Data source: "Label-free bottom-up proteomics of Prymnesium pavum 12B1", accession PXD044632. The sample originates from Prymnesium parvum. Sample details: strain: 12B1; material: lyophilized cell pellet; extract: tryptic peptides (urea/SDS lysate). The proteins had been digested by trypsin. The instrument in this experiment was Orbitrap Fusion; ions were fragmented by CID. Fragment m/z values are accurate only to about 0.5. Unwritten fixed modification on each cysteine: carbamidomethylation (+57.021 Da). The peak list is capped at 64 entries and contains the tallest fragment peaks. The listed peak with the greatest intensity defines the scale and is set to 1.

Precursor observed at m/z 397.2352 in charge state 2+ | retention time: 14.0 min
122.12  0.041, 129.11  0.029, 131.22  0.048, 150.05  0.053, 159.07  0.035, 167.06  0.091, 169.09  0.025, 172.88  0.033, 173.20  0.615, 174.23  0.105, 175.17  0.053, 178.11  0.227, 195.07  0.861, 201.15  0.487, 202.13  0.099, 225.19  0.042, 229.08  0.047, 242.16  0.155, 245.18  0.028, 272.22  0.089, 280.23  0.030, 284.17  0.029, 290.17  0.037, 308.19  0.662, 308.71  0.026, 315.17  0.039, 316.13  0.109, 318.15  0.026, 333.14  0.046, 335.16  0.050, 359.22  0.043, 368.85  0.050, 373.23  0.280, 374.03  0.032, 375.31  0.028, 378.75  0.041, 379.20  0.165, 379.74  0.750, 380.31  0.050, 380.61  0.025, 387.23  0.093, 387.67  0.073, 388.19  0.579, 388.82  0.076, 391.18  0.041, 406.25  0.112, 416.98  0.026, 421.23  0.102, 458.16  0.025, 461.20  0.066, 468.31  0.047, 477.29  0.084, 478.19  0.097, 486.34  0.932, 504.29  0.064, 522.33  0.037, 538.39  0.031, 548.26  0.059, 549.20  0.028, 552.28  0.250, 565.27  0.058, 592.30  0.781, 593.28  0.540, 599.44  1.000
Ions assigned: [(599.44, "y5"), (486.34, "y4"), (195.07, "b2"), (308.19, "b3"), (388.19, "p-H2O++"), (373.23, "y3"), (178.11, "b2-NH3"), (421.23, "b4"), (167.06, "a2"), (272.22, "y2"), (504.29, "b5-H2O"), (175.17, "y1"), (468.31, "y4-H2O"), (290.17, "b3-H2O"), (522.33, "b5"), (280.23, "a3")]
Sequence: GHILTPR
Conf.: confident, 99%
Runners-up: none close
Modified residues: none
Formula: C35H60N12O9
Monoisotopic mass: 792.4606 Da
Precursor mass error: -6.0 ppm
Organism: Prymnesium parvum
Stretches of unproven order: G1-H2